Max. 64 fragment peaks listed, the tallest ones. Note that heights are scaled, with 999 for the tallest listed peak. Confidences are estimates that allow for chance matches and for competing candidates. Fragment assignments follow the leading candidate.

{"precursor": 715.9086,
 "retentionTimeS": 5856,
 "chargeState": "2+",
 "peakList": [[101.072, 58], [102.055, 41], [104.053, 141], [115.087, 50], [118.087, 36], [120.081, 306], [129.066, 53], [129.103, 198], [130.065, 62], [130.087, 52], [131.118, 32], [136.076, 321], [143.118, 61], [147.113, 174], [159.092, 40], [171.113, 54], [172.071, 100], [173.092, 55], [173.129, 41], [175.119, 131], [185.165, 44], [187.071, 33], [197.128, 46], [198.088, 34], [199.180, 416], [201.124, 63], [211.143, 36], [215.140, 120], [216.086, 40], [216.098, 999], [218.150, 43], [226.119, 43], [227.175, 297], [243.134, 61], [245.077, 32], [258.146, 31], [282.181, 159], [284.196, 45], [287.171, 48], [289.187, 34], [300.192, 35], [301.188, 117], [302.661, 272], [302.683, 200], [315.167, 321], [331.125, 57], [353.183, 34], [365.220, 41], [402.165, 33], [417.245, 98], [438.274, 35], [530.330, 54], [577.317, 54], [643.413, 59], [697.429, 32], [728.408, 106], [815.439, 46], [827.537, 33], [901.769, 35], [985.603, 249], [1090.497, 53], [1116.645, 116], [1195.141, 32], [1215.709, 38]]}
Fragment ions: y1 = 147.113 | y2 = 218.150 | y3 = 289.187 | y4 = 417.245 | y5 = 530.330 | y6 = 643.413 | y8 = 827.537 | y10 = 985.603 | y11 = 1116.645 | y12 = 1215.709 | b2 = 216.098 | b3 = 315.167 | y1-H2O = 129.103 | y1-NH3 = 130.087 | y2-NH3 = 201.124 | y7-NH3 = 697.429 | b2-H2O = 198.088 | a3 = 287.171 | immonium Q = 101.072 | immonium M = 104.053
Best candidate: TNVMGTLALLQAAK
Confidence: 0.50
Competing matches: TNVMGTIALLQAAK - 0.50

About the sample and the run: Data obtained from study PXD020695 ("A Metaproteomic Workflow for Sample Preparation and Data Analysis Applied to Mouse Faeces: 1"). Sample conditions: organism: mouse gut metagenome; material: faeces. The proteins had been digested by trypsin. Acquisition: HCD on Q Exactive HF.